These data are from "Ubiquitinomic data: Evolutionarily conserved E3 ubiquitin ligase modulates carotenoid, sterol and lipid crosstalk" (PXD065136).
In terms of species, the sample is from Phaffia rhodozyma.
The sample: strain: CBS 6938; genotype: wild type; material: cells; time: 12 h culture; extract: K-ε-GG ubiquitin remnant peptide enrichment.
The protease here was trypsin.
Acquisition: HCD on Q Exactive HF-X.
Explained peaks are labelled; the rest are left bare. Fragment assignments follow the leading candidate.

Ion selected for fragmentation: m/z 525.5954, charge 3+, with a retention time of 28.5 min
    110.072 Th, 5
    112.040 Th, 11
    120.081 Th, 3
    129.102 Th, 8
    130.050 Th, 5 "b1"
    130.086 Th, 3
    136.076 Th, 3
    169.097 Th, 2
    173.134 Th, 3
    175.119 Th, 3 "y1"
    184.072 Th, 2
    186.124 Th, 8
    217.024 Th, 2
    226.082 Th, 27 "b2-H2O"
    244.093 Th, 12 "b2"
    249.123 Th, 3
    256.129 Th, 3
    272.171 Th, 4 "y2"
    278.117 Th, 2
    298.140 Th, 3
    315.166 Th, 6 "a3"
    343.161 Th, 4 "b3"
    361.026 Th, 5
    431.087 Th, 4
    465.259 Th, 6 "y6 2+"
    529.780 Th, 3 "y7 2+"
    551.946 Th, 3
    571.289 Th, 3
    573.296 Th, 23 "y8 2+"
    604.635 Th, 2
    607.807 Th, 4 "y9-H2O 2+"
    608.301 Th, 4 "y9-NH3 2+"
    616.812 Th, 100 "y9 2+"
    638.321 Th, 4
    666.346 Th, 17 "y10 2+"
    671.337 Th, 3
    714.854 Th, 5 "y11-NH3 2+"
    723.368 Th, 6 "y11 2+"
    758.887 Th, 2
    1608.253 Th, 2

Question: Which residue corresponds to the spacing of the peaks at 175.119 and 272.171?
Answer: A gap of 97.052 fits proline (P), residue mass 97.053.

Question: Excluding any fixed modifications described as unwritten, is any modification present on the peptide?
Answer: Yes, acetylation on the N-terminus and a diglycine remnant of ubiquitin on K8.

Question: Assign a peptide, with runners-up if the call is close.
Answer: [Acetyl]-SNVSSEMK[GG]QRPR
Assignment confidence: 0.99

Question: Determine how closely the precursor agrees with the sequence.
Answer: The deviation from the calculated m/z of 525.5950 is +0.8 ppm.